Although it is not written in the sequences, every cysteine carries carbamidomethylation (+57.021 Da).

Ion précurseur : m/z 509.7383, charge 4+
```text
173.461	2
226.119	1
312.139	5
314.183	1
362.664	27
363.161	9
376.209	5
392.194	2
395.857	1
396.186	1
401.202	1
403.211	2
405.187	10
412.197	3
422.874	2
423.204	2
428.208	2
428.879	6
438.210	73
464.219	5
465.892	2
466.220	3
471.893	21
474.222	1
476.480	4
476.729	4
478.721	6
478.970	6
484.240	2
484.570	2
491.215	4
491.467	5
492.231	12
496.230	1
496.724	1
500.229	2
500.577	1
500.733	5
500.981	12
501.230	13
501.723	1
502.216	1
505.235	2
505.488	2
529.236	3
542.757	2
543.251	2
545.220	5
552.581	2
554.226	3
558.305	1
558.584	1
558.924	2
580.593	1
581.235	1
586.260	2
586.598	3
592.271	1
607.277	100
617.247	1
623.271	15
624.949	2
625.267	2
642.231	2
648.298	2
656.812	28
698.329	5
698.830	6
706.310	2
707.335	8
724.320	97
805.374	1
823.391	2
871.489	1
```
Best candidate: DKEEQRPSNEVTMETDK (firm, 99%)
Mods: none
Chemical formula: C81H134N24O35S
Precursor error: +3.8 ppm
Explained intensity: 75%
Bonds covered: 8 of 16
Taxon: Mus musculus
Stretches of unproven order: D1-E4, Q5-N9, D16-K17
Peak annotations:
226.12,b2-18
312.14,y5^2+
362.66,y6^2+
405.19,b10^3+
412.20,y7^2+
438.21,b11^3+
471.89,b12^3+
474.22,y4-18
476.73,b8-18^2+
492.23,y4
502.22,b4
505.24,prec-18^4+
505.49,prec-18^4+ 13C
542.76,b9^2+
543.25,internal EEQR
558.58,b14^3+
592.27,b15^3+
607.28,b10^2+
623.27,y5
648.30,b11-17^2+
656.81,b11^2+
698.33,b12-18^2+
698.83,b12-18^2+ 13C
706.31,y6-18
707.34,b12^2+
724.32,y6
805.37,y7-18
823.39,y7

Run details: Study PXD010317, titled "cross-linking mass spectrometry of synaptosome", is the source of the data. In terms of species, the sample is from Mus musculus. Recorded for this sample: run type: fraction series; strain: C57BL/6; material: cerebellum; extract: synaptosome fraction; treatment: DSSO cross-linking; fraction: SCX fraction 17. Protein digestion was performed with trypsin. Acquisition: CID on LTQ Orbitrap Elite.